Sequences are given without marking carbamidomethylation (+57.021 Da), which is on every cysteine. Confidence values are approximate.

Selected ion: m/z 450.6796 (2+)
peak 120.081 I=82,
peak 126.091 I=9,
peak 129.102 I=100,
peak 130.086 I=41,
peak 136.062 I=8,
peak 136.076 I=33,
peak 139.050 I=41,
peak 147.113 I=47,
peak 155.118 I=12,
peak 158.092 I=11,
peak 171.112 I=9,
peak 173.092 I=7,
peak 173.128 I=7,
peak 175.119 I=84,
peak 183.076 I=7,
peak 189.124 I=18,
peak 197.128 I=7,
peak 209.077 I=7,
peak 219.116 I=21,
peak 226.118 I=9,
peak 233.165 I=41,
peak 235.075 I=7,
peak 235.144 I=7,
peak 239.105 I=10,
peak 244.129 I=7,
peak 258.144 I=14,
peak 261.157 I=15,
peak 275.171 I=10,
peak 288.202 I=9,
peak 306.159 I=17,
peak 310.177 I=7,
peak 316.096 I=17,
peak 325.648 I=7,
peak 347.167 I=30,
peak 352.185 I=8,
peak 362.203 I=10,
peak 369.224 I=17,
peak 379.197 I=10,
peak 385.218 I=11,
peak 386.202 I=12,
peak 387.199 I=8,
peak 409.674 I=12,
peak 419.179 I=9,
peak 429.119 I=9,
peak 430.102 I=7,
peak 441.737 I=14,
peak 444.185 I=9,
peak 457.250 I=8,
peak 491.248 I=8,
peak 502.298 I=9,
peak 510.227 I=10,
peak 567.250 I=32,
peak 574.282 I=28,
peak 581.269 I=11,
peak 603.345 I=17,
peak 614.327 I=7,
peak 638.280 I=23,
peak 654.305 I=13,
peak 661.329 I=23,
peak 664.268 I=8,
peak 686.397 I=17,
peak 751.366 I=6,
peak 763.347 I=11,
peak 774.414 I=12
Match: EGM[Oxidation]GYGDR
Estimated probability: 98%
Mass error: +0.4 ppm
Intensity explained: 19%
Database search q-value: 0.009
Precursor neutral mass: 899.345 Da
Interpreted peaks: y1 = 175.119, imm. Y = 136.076, y5 = 567.250, y3 = 347.167, b3-H2O = 316.096, y1-NH3 = 158.092, y4 = 510.227
Further peaks fit a co-eluting peptide: FIM[Oxidation]ESGAK, 2+, precursor 449.72. Ions: y1 = 147.113, y3 = 275.171, y4 = 362.203, y5 = 491.248, y6 = 638.280, y7 = 751.366

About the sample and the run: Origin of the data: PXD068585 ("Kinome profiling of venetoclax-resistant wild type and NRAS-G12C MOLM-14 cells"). Origin (species): Homo sapiens. Conditions of this sample: strain: MOLM-14; material: cells; genotype: NRAS G12C; extract: multiplexed kinase inhibitor bead enrichment. The digestion used trypsin. Spectra were acquired by HCD fragmentation; the instrument was Q Exactive HF.